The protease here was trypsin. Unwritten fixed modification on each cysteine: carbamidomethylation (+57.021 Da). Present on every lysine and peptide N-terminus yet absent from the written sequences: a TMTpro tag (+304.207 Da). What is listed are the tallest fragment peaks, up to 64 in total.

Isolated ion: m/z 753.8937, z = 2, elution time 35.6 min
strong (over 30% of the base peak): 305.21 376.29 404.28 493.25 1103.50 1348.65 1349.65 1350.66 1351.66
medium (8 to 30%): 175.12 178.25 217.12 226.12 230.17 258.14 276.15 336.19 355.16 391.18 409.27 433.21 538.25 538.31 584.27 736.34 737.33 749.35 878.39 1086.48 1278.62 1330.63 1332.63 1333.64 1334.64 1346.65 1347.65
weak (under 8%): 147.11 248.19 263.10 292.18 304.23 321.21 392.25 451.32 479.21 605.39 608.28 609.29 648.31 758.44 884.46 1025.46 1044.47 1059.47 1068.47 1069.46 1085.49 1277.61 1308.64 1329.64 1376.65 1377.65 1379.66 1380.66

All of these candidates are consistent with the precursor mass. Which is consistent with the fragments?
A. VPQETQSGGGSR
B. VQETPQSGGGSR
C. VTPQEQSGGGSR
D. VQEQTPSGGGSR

A
Tally of matched b and y ions: 8 for A, 5 for B, 5 for C and 4 for D.

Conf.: firm
What each peak is: {"y(1)": 175.12, "y(5)": 433.21, "y(7)": 648.31, "y(8)": 749.35, "y(9)": 878.39, "y(11)": 1103.50, "b(1)": 404.28, "b(4)": 758.44, "y(11)-H2O": 1085.49, "y(11)-NH3": 1086.48, "a(1)": 376.29, "PQE internal": 355.16, "PQETQ internal": 584.27, "tag ion": 305.21}